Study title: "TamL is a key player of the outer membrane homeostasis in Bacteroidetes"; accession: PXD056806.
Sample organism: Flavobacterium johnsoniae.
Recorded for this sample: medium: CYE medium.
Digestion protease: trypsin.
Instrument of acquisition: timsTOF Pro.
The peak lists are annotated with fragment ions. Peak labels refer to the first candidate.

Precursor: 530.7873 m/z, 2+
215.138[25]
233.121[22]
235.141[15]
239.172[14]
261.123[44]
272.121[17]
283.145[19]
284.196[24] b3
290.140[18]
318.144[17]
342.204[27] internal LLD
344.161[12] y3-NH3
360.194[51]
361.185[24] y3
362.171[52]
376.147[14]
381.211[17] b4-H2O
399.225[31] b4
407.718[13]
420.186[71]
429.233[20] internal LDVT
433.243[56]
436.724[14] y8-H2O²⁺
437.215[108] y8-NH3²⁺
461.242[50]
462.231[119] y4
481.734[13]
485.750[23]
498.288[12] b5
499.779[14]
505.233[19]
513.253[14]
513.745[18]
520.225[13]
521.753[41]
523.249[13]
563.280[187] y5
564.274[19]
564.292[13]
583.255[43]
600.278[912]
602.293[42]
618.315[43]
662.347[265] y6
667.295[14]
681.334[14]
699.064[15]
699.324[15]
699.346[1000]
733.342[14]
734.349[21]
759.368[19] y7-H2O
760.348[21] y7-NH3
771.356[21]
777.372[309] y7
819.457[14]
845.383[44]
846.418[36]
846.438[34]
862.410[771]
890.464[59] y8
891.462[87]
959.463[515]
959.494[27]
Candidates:
1. GLLDVTTEGR (0.99)
Monoisotopic mass: 1059.5560 Da
Error: +3.8 ppm
Matched intensity: 22%
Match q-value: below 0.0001
Precursor neutral mass: 1059.560 Da
Probably mixed in: TPYVYFDR (2+), giving 362.171: b3, 461.242: b4, 600.278: y4, 699.346: y5, 862.410: y6, 959.463: y7